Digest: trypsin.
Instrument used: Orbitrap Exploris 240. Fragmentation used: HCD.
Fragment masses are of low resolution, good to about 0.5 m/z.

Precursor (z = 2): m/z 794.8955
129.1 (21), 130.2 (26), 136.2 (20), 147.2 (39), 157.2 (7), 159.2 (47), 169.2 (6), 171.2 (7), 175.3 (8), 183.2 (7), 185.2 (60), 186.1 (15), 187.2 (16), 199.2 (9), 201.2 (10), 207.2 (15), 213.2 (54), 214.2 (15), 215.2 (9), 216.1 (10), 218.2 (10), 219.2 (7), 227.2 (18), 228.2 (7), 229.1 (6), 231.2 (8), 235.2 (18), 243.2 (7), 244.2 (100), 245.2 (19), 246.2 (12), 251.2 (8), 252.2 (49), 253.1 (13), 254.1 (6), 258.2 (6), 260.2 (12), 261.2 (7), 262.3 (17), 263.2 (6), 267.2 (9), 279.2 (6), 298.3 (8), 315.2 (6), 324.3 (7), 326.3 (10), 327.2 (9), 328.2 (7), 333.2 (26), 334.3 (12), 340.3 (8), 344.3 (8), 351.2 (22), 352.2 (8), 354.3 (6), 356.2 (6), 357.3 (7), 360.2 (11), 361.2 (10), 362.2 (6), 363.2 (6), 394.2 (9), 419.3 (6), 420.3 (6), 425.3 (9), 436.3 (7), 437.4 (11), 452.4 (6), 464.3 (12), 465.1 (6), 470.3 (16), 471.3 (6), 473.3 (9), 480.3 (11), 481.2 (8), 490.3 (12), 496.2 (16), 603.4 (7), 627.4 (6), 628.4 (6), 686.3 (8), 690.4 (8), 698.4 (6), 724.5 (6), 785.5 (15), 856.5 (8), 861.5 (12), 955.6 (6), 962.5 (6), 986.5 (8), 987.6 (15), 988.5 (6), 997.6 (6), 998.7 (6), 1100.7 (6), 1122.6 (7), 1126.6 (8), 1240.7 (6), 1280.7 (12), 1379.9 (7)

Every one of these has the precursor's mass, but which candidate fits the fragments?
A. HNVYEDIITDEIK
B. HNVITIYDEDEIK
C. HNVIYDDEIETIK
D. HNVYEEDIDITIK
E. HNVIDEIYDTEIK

It is C, HNVIYDDEIETIK. The b and y ion matches total 7 for A, 5 for B, 11 for C, 6 for D and 7 for E.

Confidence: secure
Peaks accounted for:
mz,ion
129.1,y1-H2O
130.2,y1-NH3
136.2,imm Y
147.2,y1
235.2,b2-NH3
243.2,y2-NH3
252.2,b2
260.2,y2
333.2,b3-H2O
344.3,y3-NH3
351.2,b3
436.3,a4
464.3,b4
490.3,y4
603.4,y5
627.4,b5
724.5,b6-H2O
962.5,y8
986.5,b8